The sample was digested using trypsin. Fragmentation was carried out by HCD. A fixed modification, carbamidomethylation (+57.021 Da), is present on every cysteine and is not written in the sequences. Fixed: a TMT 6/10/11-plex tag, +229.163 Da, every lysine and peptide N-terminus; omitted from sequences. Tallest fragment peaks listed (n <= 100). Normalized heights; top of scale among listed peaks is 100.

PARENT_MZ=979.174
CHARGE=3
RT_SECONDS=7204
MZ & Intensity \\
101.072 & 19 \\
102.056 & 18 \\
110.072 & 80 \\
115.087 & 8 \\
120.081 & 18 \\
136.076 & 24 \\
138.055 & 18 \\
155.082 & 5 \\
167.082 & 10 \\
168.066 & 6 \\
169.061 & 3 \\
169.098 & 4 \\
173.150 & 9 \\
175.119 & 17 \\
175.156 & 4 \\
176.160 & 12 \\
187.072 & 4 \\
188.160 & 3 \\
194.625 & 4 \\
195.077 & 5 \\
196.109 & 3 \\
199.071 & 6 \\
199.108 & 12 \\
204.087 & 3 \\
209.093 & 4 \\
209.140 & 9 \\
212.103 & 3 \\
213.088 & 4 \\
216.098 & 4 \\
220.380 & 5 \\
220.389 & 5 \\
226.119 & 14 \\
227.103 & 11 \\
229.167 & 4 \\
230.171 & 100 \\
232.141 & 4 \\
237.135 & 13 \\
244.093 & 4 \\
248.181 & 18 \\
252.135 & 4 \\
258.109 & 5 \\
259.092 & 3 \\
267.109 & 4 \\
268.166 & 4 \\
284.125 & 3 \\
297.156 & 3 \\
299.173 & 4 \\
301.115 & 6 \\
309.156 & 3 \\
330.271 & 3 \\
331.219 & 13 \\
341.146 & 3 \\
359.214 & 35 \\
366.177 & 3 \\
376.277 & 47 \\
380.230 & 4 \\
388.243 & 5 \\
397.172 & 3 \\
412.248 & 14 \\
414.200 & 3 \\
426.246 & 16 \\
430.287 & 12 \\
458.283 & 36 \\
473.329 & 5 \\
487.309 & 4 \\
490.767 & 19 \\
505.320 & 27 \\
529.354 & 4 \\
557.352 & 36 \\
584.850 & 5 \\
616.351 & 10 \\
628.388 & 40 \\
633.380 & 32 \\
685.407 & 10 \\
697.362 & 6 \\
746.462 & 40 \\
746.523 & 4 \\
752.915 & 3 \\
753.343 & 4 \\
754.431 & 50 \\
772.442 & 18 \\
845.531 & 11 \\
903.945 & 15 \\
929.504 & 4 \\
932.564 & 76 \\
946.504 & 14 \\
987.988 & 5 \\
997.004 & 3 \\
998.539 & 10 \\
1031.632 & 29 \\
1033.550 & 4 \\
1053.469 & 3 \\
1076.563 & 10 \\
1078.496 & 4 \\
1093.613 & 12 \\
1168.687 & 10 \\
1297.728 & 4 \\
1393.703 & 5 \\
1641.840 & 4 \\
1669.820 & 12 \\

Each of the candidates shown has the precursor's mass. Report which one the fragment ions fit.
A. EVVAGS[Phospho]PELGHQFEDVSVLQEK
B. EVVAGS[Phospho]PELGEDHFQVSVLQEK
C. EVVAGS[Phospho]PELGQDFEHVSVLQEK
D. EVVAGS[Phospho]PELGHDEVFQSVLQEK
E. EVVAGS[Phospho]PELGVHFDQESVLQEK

EVVAGS[Phospho]PELGQDFEHVSVLQEK, labeled C.

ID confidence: high, 99%
Annotated peaks: 376.277: y1 +K; 505.320: y2 +E; 633.380: y3 +Q; 746.462: y4 +L; 845.531: y5 +V; 932.564: y6 +S; 1031.632: y7 +V; 1168.687: y8 +H; 584.850: y8^2; 1297.728: y9 +E; 929.504: y14^2; 359.214: b1 +E; 458.283: b2 +V; 557.352: b3 +V; 628.388: b4 +A; 685.407: b5 +G; 1078.496: b8 +S[Phospho]PE; 487.309: y2-18; 616.351: y3-17; 1033.550: y16-18^2; 754.431: b6-98; 1093.613: b9-98; 1669.820: b14-98; 903.945: b15-98^2; 997.004: b17-98^2; 331.219: a1; 430.287: a2; 529.354: a3; 946.504: p-98^3; 199.108: internal PE-28; 209.093: internal PE-18; 209.140: internal HV-28; 216.098: internal QD-28; 227.103: internal PE; 237.135: internal HV; 244.093: internal QD; 258.109: internal QE; 267.109: internal EH; 299.173: internal LGQ; 301.115: internal GQD; 366.177: internal EHV; 414.200: internal LGQD; 101.072: Imm-Q; 102.056: Imm-E; 110.072: Imm-H; 120.081: Imm-F; 230.171: tag ion